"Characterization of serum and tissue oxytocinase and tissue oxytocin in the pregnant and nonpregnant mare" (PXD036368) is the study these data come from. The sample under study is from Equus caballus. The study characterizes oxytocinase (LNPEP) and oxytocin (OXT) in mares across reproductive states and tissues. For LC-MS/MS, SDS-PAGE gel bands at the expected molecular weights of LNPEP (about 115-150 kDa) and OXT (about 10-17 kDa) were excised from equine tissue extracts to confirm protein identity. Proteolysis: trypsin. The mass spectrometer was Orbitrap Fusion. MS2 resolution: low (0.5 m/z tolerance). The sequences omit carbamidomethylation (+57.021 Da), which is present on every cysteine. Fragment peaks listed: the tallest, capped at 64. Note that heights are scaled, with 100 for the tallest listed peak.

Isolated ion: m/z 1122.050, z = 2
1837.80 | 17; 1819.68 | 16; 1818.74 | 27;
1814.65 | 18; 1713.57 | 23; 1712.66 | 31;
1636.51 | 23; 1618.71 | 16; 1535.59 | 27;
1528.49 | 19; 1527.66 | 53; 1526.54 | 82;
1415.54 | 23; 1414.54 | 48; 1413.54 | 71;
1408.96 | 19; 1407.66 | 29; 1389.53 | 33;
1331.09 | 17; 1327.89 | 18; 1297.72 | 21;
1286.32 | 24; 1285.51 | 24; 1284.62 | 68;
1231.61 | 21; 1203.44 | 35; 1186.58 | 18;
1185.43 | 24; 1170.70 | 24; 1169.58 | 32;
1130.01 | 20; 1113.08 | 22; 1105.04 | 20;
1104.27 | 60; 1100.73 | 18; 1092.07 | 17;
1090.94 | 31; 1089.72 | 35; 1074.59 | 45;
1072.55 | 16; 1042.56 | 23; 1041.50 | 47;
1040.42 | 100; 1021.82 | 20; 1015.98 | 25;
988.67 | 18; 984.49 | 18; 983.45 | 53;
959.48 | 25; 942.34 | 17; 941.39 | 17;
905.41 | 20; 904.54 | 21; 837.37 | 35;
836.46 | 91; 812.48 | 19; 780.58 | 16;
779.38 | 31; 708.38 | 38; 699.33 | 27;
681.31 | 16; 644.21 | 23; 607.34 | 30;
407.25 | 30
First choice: LSAASTWLEDEGFGATTVM[Oxidation]LK, 99%
Molecular formula: C99H155N23O34S
Share of listed intensity explained: 63%
Cleavages seen: 12 of 20
Residues the ladder does not order: L1-T6, T17-V18, M19-K21
Marked peaks: 1040.42 (y10) | 836.46 (y8) | 1526.54 (y14) | 1413.54 (y13) | 1284.62 (y12) | 1527.66 (y14 isotope) | 983.45 (y9) | 1414.54 (y13 isotope) | 1041.50 (y10 isotope) | 1074.59 (b10) | 708.38 (y6) | 1203.44 (b11) | 837.37 (y8 isotope) | 1389.53 (b13-18) | 1169.58 (y11) | 1712.66 (y15) | 779.38 (y7) | 607.34 (y5) | 407.25 (y3) | 1407.66 (b13) | 699.33 (b7-18) | 1535.59 (b15) | 959.48 (b9) | 1170.70 (y11 isotope) | 1285.51 (y12 isotope) | 1713.57 (y15 isotope) | 1113.08 (p-18^2) | 812.48 (b8-18) | 984.49 (y9 isotope) | 941.39 (b9-18) | 1618.71 (b16-18)